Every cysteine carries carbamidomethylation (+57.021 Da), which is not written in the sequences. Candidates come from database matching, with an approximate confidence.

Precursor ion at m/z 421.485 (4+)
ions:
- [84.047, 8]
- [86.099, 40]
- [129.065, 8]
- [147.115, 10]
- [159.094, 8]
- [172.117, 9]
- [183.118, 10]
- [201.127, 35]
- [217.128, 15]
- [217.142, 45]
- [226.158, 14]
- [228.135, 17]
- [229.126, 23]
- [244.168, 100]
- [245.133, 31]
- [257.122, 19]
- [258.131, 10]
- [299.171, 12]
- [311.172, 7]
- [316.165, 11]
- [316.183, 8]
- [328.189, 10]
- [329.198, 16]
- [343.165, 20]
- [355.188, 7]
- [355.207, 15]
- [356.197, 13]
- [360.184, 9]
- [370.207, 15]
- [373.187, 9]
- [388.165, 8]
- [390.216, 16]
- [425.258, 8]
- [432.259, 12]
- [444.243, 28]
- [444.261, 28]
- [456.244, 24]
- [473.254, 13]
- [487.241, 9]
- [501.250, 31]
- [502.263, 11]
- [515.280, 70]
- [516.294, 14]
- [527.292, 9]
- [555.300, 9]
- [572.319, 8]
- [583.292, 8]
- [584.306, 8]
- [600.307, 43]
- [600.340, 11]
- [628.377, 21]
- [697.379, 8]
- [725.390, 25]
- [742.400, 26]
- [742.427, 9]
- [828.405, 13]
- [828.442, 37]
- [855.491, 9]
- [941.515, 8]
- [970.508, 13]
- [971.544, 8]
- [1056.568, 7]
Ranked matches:
1) MIAGQVLDINLAAEPK 0.99
Calculated mass: 1681.9073 Da
Ion assignments: 147.12 is y1, 244.17 is y2, 444.24 is y4, 515.28 is y5, 628.38 is y6, 742.40 is y7, 855.49 is y8, 970.51 is y9, 245.13 is b2, 316.17 is b3, 373.19 is b4, 501.25 is b5, 600.31 is b6, 828.44 is b8, 941.52 is b9, 725.39 is y7-NH3, 583.29 is b6-NH3, 473.25 is a5, 572.32 is a6, 129.07 is int. AG, 228.14 is int. QV, 257.12 is int. AGQ, 299.17 is int. NLA, 370.21 is int. IAGQ, 456.24 is int. QVLD, 86.10 is imm L/I

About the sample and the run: The sample originates from Homo sapiens. Experimental condition: strain: 585A1 induced pluripotent stem cell line; material: cells. The protease here was trypsin. The mass spectrometer was TripleTOF 5600.